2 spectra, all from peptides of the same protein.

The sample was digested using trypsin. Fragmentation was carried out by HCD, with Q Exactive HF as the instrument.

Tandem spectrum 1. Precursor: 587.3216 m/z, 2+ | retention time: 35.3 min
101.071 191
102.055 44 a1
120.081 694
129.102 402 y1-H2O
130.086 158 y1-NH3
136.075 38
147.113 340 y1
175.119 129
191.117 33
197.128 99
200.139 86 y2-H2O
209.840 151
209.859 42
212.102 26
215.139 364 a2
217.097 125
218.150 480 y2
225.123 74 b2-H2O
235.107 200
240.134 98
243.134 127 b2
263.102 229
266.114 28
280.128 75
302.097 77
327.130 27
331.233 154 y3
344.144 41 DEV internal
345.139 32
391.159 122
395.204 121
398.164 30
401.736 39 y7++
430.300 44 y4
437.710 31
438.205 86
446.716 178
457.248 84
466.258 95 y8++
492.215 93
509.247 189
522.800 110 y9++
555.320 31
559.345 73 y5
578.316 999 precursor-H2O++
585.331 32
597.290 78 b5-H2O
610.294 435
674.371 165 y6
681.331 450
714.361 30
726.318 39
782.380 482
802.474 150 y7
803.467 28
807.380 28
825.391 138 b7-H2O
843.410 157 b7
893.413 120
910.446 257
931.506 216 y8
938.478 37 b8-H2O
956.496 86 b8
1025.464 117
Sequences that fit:
1. ELEKDEVIAK - 99%
Probable co-eluting peptide: FDQTATNGYR, charge 2, m/z 586.77; its peaks: 175.119 is y1, 263.102 is b2, 391.159 is b3, 395.204 is y3, 509.247 is y4, 610.294 is y5, 681.331 is y6, 782.380 is y7, 1025.464 is y9

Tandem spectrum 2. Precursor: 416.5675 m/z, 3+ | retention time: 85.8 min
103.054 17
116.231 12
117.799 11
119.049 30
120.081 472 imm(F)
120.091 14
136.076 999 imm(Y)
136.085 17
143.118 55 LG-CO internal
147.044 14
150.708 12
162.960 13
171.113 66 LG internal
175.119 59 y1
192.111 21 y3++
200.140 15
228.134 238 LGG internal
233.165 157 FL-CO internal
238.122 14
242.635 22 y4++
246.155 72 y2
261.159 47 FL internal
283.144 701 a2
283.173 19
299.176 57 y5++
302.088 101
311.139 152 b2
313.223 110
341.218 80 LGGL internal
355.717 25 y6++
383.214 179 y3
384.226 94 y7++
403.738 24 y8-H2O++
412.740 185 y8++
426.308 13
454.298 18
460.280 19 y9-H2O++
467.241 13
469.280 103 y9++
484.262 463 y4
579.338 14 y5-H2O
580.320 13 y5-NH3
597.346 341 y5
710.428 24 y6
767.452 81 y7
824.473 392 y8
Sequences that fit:
1. YFLGGLLTHAR - 99%

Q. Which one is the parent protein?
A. Glutamine synthetase (BSQ49_07685, A0A3Q8CEV0, Liquorilactobacillus hordei).

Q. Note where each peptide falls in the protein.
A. YFLGGLLTHAR (276-286), ELEKDEVIAK (401-410).

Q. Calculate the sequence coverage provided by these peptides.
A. The protein has 447 residues and they cover 21 of them (5%).